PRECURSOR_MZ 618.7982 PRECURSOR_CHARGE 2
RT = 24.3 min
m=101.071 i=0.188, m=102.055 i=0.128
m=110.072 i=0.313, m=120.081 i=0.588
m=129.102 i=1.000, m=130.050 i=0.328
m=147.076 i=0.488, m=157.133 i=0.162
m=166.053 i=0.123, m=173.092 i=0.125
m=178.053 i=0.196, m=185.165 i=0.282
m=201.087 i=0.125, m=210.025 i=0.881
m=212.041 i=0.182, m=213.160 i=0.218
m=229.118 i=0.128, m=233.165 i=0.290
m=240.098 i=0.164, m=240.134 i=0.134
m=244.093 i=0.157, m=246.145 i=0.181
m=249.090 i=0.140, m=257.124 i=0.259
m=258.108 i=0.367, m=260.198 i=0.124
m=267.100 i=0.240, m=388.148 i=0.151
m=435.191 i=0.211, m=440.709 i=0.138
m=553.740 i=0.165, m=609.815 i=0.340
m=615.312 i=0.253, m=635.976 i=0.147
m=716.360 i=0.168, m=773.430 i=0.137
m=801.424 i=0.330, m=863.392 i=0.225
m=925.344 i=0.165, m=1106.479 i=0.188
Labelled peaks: 246.145 y2 +NL; 388.148 b4; 615.312 b6 +KV; 716.360 b7 +T; 863.392 b8 +M[Oxidation]; 229.118 y2-NH3; 101.071 Imm-Q; 102.055 Imm-E
Plausible peptides:
- SGNEKVTM[Oxidation]QNL [90%]
Modified residues: oxidation on M8
Calculated mass: 1235.5816 Da
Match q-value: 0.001
Observed mass: 1235.582 Da

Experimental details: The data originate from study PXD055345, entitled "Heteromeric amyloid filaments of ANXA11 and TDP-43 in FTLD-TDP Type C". The sample derives from Homo sapiens. Experimental condition: material: prefrontal cortex, sarkosyl-insoluble filament extract; clinical group: FTLD-TDP type C; extract: sarkosyl-insoluble, chymotrypsin digest; fraction: 1. Protein digestion was performed with chymotrypsin. The instrument was Q Exactive Plus, and the fragmentation method was HCD.